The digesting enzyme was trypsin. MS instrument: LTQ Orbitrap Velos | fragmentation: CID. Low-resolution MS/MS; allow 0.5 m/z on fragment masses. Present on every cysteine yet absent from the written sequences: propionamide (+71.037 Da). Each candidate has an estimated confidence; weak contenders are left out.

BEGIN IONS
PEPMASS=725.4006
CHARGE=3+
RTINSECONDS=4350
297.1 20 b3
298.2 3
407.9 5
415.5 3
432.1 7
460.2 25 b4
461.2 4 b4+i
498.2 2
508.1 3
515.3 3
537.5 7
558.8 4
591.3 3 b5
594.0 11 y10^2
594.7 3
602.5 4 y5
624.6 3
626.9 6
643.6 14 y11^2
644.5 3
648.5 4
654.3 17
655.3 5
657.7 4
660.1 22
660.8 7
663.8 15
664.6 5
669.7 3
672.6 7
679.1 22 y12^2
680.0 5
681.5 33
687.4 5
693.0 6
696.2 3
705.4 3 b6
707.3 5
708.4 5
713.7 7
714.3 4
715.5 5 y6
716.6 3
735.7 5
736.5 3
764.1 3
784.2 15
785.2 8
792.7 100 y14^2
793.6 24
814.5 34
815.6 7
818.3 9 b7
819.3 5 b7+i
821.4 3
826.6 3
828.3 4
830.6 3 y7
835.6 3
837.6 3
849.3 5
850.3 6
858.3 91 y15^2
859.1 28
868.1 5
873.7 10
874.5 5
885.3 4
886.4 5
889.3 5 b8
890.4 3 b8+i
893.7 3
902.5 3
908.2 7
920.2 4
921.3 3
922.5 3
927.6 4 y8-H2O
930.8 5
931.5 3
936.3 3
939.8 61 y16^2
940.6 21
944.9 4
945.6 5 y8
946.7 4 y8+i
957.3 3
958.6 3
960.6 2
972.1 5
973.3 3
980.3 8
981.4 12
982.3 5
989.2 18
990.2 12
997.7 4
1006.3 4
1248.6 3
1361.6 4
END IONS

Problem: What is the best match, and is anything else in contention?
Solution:
1) [-17.0265]-QGQYMNLAVLKDDLTLIKK | 0.99

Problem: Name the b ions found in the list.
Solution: b3, b4, b5, b6, b7 and b8.